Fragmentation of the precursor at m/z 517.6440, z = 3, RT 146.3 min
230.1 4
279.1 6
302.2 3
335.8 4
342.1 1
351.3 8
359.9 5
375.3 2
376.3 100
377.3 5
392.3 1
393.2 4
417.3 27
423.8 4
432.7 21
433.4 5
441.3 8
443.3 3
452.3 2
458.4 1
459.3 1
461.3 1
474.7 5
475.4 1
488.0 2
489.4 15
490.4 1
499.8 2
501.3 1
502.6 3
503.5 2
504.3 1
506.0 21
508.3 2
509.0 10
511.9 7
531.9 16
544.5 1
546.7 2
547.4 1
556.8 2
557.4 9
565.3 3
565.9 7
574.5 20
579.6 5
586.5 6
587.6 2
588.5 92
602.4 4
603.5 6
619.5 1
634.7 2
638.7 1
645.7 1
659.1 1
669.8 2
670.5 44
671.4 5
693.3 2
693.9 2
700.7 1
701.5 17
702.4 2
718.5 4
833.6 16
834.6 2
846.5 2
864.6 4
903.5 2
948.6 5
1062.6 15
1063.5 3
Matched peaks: 376.3 y1, 377.3 y1 iso1, 417.3 y5++ or b3++, 489.4 y2, 490.4 y2 iso1, 531.9 b5++, 586.5 y3-H2O, 587.6 y3-H2O iso1, 588.5 b6++, 701.5 b2-NH3 or y4-NH3, 833.6 b3 or y5, 1062.6 b5, 1063.5 b5 iso1
Candidate peptides:
- [+229.1629]-MK[+229.1629]DNDIK[+229.1629] - 80%
- [+229.1629]-MK[+229.1629]DDNIK[+229.1629] - 15%
Precursor neutral mass: 1549.910 Da

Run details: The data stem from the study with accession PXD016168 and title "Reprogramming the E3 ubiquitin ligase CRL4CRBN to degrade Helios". organism=Homo sapiens. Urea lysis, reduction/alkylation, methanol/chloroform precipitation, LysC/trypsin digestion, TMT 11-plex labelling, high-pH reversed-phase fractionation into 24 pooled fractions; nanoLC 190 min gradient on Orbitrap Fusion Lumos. Recorded for this sample: run type: fraction series; strain: Jurkat; material: cells; health: T-cell acute lymphoblastic leukemia cell line; time: 4 hours; tmt channels: vehicle (DMSO) x3, ALV1 1 µM, ALV2 1 µM; fraction: 17. Digest: trypsin. Note that the data were acquired on Orbitrap Fusion Lumos with CID fragmentation. Fragment tolerance: 0.5 m/z.